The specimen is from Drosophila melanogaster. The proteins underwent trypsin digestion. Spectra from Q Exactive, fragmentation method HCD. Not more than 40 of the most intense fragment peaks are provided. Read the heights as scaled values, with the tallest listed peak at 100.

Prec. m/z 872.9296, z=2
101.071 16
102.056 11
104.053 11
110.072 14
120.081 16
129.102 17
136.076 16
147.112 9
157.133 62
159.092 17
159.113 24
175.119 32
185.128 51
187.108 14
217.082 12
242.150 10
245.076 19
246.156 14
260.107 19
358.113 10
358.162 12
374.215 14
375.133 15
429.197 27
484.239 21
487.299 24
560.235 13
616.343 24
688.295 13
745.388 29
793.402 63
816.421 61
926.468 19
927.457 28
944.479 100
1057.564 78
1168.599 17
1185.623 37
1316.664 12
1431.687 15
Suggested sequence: ALEDMQIQAEELQAR 99%
Molecular formula: C72H121N21O27S
Explained intensity: 78%
Backbone bonds with an ion: 13 of 14
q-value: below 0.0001
Protein's organism: Drosophila melanogaster
Precursor neutral mass: 1743.845 Da
Marked peaks:
101.07	immonium Q
102.06	immonium E
104.05	immonium M
157.13	a2
175.12	y1
185.13	b2
217.08	int. ED-CO
242.15	int. QI
245.08	int. ED
246.16	y2
260.11	int. MQ
358.16	int. LED
374.22	y3
375.13	int. DMQ
429.20	b4
487.30	y4
560.24	b5
616.34	y5
688.30	b6
745.39	y6
816.42	y7
926.47	y8-H2O
927.46	y8-NH3
944.48	y8
1057.56	y9
1168.60	y10-NH3
1185.62	y10
1316.66	y11
1431.69	y12